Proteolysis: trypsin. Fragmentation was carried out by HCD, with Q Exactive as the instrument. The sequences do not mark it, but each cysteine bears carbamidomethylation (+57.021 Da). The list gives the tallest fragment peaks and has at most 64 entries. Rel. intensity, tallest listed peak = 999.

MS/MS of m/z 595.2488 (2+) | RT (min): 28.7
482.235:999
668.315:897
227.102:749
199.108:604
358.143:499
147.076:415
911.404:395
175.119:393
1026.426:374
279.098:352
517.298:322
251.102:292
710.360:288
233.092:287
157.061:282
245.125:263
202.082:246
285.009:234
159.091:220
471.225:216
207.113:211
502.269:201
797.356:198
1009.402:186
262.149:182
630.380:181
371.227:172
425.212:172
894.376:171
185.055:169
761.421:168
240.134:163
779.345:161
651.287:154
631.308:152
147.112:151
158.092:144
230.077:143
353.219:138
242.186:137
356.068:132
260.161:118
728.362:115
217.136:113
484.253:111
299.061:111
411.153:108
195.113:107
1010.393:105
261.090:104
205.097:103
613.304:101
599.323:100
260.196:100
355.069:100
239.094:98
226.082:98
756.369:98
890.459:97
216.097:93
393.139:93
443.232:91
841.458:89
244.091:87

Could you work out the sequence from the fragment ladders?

The precursor's neutral mass is 1188.483 Da, given m/z 595.2488 and charge 2+.

The y series is read from the C-terminus and starts from water plus a proton (19.018):
y1 175.119: +156.101 = R
y2 262.149: +87.030 = S
y3 425.212: +163.063 = Y
y4 482.235: +57.023 = G
y5 668.315: +186.080 = W
y6 797.356: +129.041 = E
y7 911.404: +114.048 = N
y8 1026.426: +115.022 = D
Last y -> MH+ (whole peptide): 163.06 = Y

Here is the b series, read from the N-terminus and starting from a proton (1.007):
b2 279.098: +278.091 = tentatively D + Y, or F + M, or M + M(+15.99), order unknown
b3 393.139: +114.041 = N

Sequence matched: YDNEWGYSR (theoretical mass 1188.484 Da).

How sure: 99%
Ion assignments:
  158.092 y1-NH3
  159.091 imm W
  175.119 y1
  202.082 DN-CO internal
  216.097 NE-CO internal
  226.082 NE-H2O internal
  230.077 DN internal
  244.091 NE internal
  245.125 y2-NH3
  251.102 a2
  261.090 b2-H2O
  262.149 y2
  279.098 b2
  393.139 b3
  425.212 y3
  482.235 y4
  651.287 y5-NH3
  668.315 y5
  779.345 y6-H2O
  797.356 y6
  894.376 y7-NH3
  911.404 y7
  1009.402 y8-NH3
  1026.426 y8